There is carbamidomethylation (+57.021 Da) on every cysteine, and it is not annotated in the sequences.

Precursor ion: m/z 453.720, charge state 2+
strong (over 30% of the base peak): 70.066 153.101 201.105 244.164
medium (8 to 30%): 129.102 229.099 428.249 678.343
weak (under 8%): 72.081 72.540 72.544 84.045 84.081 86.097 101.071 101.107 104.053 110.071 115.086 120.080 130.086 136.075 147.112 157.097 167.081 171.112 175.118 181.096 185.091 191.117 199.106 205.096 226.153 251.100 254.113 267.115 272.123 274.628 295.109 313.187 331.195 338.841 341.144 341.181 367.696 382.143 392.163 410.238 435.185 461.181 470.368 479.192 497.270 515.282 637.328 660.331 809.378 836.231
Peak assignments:
70.066 → P immonium
84.081 → K-NH3 immonium
101.107 → K immonium
104.053 → M immonium
129.102 → y1-H2O
130.086 → y1-NH3
136.075 → Y immonium
147.112 → y1
157.097 → SP-CO internal
167.081 → SP-H2O internal
185.091 → SP internal
201.105 → a2
226.153 → y2-H2O
229.099 → b2
244.164 → y2
251.100 → YS internal
254.113 → SPS-H2O internal
267.115 → MY-CO internal
272.123 → SPS internal
295.109 → MY internal
313.187 → y3-H2O
331.195 → y3
382.143 → MYS internal
392.163 → b3
410.238 → y4-H2O
428.249 → y4
435.185 → YSPS internal
461.181 → b4-H2O
479.192 → b4
497.270 → y5-H2O
515.282 → y5
660.331 → y6-H2O
678.343 → y6
809.378 → y7
ID: PMYSPSPK
P(correct): 0.99
Intensity explained: 76%; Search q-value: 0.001; From protein: Glutamine synthetase (glnA, A0A0K2G9R8); Protein's organism: Nitrospira moscoviensis; Neutral mass: 905.425 Da; Peptide ends: one end was not made by the enzyme; Order not fixed by the main ion series: none

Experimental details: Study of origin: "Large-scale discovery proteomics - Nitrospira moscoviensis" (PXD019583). Origin (species): Nitrospira moscoviensis. Sample details: run type: fraction series; strain: M-1; genome: NZ_CP011801.1; material: cells; medium: NOB mineral salts medium with nitrite; setting: membrane bioreactor, steady state; extract: soluble protein fraction, high pH reversed-phase fractionated; fraction: high pH fraction 4. Enzyme: trypsin. Data acquired on Q Exactive.